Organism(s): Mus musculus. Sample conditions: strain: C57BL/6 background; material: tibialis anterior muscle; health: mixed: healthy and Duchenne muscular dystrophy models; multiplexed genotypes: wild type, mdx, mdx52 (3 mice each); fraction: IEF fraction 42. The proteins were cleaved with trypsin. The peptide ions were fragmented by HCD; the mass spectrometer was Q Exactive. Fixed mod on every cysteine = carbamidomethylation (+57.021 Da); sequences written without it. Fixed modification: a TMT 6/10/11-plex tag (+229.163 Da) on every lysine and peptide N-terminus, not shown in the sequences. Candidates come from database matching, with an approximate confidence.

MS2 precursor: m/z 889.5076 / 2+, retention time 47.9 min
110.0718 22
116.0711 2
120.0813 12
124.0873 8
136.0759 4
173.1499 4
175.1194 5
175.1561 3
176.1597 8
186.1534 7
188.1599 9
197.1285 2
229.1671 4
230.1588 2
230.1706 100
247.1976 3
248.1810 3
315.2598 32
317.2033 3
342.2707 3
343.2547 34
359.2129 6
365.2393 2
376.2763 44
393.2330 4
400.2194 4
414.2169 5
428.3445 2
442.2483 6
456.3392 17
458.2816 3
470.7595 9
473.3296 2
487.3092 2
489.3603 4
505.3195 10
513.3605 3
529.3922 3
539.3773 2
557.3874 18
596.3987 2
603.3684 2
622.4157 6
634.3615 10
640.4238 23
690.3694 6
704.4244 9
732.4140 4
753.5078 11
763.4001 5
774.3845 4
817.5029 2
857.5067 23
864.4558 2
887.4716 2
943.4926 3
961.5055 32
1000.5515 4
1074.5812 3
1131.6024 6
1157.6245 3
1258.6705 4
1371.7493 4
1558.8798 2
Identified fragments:
mz,ion
230.17,cleaved tag
315.26,a_1
343.25,b_1
376.28,y_1
428.34,a_2
456.34,b_2
487.31,y_2-H2O
505.32,y_2
529.39,a_3
539.38,b_3-H2O
557.39,b_3
634.36,y_3
640.42,b_4-CH4SO
704.42,b_4
753.51,b_5-CH4SO
763.40,y_4
817.50,b_5
857.51,parent-CH4SO^2
864.46,y_5
943.49,y_6-H2O
961.51,y_6
1074.58,y_7
1157.62,y_8-CH4SO
1258.67,y_9-CH4SO
Rank 1: ILTM[Oxidation]IPTEEEK [99%]
Molecular formula: C73[13C]8H138N14[15N]2O25S | Calculated monoisotopic mass: 1776.9949 Da | Precursor error: +3.2 ppm | Bond coverage: 10 of 10 | Protein match: FH1/FH2 domain-containing protein 3 (Fhod3, Q76LL6) | Position in protein: 1158-1168 | Protein's organism: Mus musculus